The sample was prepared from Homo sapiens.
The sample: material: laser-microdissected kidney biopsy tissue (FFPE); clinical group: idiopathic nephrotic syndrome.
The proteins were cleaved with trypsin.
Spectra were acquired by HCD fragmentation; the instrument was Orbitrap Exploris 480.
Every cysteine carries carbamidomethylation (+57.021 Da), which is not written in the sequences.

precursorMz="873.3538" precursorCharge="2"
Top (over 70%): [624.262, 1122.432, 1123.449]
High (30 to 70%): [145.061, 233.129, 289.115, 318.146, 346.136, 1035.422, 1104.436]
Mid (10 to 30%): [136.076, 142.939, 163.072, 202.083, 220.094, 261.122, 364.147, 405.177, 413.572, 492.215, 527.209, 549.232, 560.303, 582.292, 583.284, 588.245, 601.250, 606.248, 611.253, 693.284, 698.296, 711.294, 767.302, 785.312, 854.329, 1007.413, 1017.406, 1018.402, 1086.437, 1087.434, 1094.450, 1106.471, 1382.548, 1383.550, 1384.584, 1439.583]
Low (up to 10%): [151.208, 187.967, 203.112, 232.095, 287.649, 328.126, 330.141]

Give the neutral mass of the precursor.
It is 1744.693 Da, since (m/z − 1.00728) × 2 gives that value.

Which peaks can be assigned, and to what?
136.08 Imm-Y | 145.06 y2-H2O+ | 163.07 y2+ | 202.08 y3-H2O+ | 220.09 y3+ | 232.10 int. SGS | 233.13 int. PY-CO | 261.12 int. PY | 289.12 y4-H2O+ | 318.15 int. PYG | 330.14 int. GSGQ | 346.14 y5-H2O+ | 364.15 y5+ | 405.18 int. SPYG | 527.21 y6+ | 549.23 int. PYGSGS | 601.25 b13-H2O++ | 606.25 y7-H2O+ | 611.25 b7+ | 624.26 y7+ | 693.28 y8-H2O+ | 698.30 b8+ | 711.29 y8+ | 767.30 b9-H2O+ | 785.31 b9+ | 854.33 b10-H2O+ | 1007.41 a11+ | 1017.41 b11-H2O+ | 1018.40 b11-NH3+ | 1035.42 b11+ | 1094.45 a12+ | 1104.44 b12-H2O+ | 1122.43 b12+ | 1382.55 b14+ | 1383.55 b14+ 13C | 1439.58 b15+

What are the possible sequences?
HGSGSGQSSSYSPYGSGSG
Assignment confidence: very high, 99%
Close rivals: -

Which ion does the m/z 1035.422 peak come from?
m/z 1035.422 is labelled b11+, which refers to the first 11 residues (HGSGSGQSSSY), charge 1+.

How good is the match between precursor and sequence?
Compared with the calculated m/z (873.3535), the error amounts to +0.3 ppm.

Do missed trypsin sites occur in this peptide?
Zero.

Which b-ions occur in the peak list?
b7, b8, b9, b11, b12, b14 and b15.